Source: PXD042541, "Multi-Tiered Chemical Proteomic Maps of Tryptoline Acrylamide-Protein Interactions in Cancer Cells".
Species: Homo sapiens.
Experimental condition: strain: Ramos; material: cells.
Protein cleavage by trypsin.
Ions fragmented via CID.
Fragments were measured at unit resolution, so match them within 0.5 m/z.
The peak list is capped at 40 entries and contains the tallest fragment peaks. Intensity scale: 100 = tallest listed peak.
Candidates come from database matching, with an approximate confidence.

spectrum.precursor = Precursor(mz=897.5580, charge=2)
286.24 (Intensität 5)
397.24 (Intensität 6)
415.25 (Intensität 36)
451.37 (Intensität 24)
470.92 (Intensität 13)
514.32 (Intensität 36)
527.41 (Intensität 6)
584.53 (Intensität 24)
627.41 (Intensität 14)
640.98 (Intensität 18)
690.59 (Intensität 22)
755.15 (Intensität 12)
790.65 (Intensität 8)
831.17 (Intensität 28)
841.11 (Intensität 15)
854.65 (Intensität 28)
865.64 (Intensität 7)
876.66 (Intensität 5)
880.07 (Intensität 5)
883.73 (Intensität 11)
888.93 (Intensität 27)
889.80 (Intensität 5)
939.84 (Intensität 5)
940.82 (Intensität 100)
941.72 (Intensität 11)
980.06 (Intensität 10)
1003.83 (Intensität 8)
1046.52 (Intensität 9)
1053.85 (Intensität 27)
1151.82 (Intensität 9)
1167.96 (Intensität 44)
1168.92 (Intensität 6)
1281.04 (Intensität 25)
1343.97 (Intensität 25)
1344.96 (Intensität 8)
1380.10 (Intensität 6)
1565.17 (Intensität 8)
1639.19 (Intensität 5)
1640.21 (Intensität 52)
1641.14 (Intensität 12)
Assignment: [Acetyl]-ATAEVLNIGK[TMTpro]K[TMTpro] (confidence 0.99)
Mods: acetylation on the N-terminus, a TMTpro tag on K10 and a TMTpro tag on K11 | Elemental formula: C68[13C]14H142N16[15N]4O23 | Theoretical neutral mass: 1793.0908 Da | Precursor mass error: +5.9 ppm | Explained intensity: 75% | Bonds covered: 10 of 10 | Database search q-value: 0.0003 | Protein match: Bifunctional phosphoribosylaminoimidazole carboxylase/phosphoribosylaminoimidazole succinocarboxamide synthetase (PAICS, P22234) | Organism: Homo sapiens | Precursor neutral mass: 1793.101 Da | Order taken from the database: none
Labelled peaks: 286.24 is b3, 397.24 is b4-H2O, 415.25 is b4, 451.37 is y1, 514.32 is b5, 584.53 is y5 2+, 627.41 is b6, 640.98 is y6 2+, 690.59 is y7 2+, 755.15 is y8 2+, 790.65 is y9 2+, 841.11 is y10 2+, 854.65 is b8, 865.64 is y2-H2O, 883.73 is y2, 888.93 is precursor-H2O 2+, 940.82 is y3, 941.72 is y3 M+1, 1053.85 is y4, 1167.96 is y5, 1168.92 is y5 M+1, 1281.04 is y6, 1343.97 is b10, 1344.96 is b10 M+1, 1380.10 is y7